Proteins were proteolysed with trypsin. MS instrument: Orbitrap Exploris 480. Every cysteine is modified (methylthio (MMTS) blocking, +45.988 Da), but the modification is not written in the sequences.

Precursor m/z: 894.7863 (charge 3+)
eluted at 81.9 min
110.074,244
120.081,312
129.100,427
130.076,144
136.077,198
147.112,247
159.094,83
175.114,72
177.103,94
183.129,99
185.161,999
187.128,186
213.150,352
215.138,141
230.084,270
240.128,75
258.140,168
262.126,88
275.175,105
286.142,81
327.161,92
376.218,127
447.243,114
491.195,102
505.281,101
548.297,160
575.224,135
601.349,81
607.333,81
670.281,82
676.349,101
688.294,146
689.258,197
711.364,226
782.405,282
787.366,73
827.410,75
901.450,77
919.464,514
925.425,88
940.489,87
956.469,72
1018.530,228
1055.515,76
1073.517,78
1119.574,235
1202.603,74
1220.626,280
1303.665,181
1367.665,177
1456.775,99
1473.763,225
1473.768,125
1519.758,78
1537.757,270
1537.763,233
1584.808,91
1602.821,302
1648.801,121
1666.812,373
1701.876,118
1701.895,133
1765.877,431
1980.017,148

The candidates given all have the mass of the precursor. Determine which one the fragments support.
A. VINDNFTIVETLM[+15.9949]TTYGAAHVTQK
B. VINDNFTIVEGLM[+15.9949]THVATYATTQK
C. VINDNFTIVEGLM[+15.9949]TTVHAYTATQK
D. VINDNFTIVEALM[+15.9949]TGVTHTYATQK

VINDNFTIVEGLM[+15.9949]TTVHAYTATQK (C). How many b and y ions match? 7 for A, 13 for B, 16 for C and 8 for D.

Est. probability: 99%
Interpreted peaks: 110.074 immonium H; 120.081 immonium F; 136.077 immonium Y; 147.112 y1; 185.161 a2; 215.138 int. TI; 258.140 y2-NH3; 275.175 y2; 286.142 int. VEG; 376.218 y3; 548.297 y5; 711.364 y6; 782.405 y7; 787.366 b7-NH3; 901.450 y8-H2O; 919.464 y8; 1018.530 y9; 1055.515 y19-NH3(2+); 1119.574 y10; 1202.603 b11; 1220.626 y11; 1303.665 y12-CH4SO; 1367.665 y12; 1473.768 y14-CH4SO; 1519.758 y14-H2O; 1537.763 y14; 1648.801 y15-H2O; 1666.812 y15; 1701.876 y16-CH4SO; 1765.877 y16; 1980.017 y18